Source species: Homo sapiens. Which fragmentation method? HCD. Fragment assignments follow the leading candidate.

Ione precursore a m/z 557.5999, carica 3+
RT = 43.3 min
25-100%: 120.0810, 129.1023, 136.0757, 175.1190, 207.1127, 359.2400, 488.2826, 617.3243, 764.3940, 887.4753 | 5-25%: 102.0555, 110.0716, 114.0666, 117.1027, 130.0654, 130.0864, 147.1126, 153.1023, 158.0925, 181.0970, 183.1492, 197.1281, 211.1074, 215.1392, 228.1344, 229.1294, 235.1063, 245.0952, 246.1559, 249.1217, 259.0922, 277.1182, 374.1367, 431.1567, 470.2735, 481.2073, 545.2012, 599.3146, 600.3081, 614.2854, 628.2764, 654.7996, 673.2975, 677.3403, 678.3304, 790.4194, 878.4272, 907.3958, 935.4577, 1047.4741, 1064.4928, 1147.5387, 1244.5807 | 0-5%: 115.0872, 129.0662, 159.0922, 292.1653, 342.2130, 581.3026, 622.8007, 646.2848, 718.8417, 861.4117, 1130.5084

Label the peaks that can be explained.
102.06 = Imm-E, 120.08 = Imm-F, 136.08 = Imm-Y, 158.09 = y1-NH3, 175.12 = y1, 207.11 = a2, 229.13 = y2-NH3, 235.11 = b2, 245.10 = internal PM(+15.99), 246.16 = y2, 249.12 = internal FE-CO, 259.09 = internal EE, 277.12 = internal FE, 292.17 = internal YK, 342.21 = y3-NH3, 359.24 = y3, 374.14 = internal PM(+15.99)E, 431.16 = internal PM(+15.99)EG, 470.27 = y4-H2O, 488.28 = y4, 545.20 = internal PM(+15.99)EGN, 599.31 = y5-H2O, 617.32 = y5, 622.80 = y11-CH4SO++, 646.28 = y11-NH3++, 654.80 = y11++, 718.84 = y12++, 764.39 = y6, 861.41 = y7-NH3, 907.40 = b8, 935.46 = y8, 1047.47 = y9-NH3, 1064.49 = y9, 1147.54 = y10-CH4SO

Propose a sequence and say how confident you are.
AYKPM(+15.99)EGNFEEIAR, 99%

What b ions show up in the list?
b2 and b8.

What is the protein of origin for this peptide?
DNA damage-binding protein 1 (DDB1, Q16531), residues 934 to 947.

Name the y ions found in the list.
y1, y2, y3, y4, y5, y6, y8, y9, y11 and y12.

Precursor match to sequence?
theoretical_mz=557.5996; error=+0.5 ppm.